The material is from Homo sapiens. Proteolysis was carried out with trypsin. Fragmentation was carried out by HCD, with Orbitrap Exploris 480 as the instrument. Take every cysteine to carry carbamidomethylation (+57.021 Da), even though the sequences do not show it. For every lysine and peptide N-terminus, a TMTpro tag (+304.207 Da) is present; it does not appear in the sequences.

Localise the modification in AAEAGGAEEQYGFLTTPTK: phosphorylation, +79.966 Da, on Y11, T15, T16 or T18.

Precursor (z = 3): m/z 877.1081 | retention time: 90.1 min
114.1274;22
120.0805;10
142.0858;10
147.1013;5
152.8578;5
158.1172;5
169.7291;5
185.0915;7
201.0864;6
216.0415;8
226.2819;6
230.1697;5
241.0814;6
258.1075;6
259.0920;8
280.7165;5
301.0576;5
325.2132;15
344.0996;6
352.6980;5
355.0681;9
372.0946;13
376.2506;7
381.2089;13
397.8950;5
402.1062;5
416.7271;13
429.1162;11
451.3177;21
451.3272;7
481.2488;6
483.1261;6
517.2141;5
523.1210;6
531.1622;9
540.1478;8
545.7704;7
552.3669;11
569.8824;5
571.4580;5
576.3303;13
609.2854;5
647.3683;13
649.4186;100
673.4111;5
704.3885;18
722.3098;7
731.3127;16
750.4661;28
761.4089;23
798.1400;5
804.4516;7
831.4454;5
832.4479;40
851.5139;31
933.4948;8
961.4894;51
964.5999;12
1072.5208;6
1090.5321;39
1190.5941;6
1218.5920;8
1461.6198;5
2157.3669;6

Site: Y11. Peptide: AAEAGGAEEQY(ph)GFLTTPTK. Agreement with y5+ at 851.5139, y6+ at 964.5999 and b11+ at 1461.6198 is found for Y11 but not for T15. The fragment evidence, y4+ at 750.4661, y5+ at 851.5139 and y6+ at 964.5999, agrees with Y11 but not with T16. The modification must be on Y11, not on T18, to fit y3+ at 649.4186, y4+ at 750.4661 and y5+ at 851.5139.

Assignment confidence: very high, 99%
Fragment assignments: [(451.3177, "y1+ +K"), (552.3669, "y2+ +T"), (649.4186, "y3+ +P"), (325.2132, "y3++"), (750.4661, "y4+ +T"), (851.5139, "y5+ +T"), (964.5999, "y6+ +L"), (376.2506, "b1+ +A"), (576.3303, "b3+ +AE"), (647.3683, "b4+ +A"), (704.3885, "b5+ +G"), (761.4089, "b6+ +G"), (832.4479, "b7+ +A"), (961.4894, "b8+ +E"), (1090.5321, "b9+ +E"), (1218.5920, "b10+ +Q"), (1461.6198, "b11+ +Y(ph)"), (1072.5208, "b9-H2O+"), (804.4516, "a7+"), (933.4948, "a8+"), (1190.5941, "a10+"), (201.0864, "internal AE"), (241.0814, "internal EE-H2O"), (258.1075, "internal EQ"), (259.0920, "internal EE"), (301.0576, "internal Y(ph)G"), (344.0996, "internal QY(ph)-CO"), (372.0946, "internal QY(ph)"), (429.1162, "internal QY(ph)G"), (120.0805, "immonium F"), (216.0415, "immonium Y(ph)")]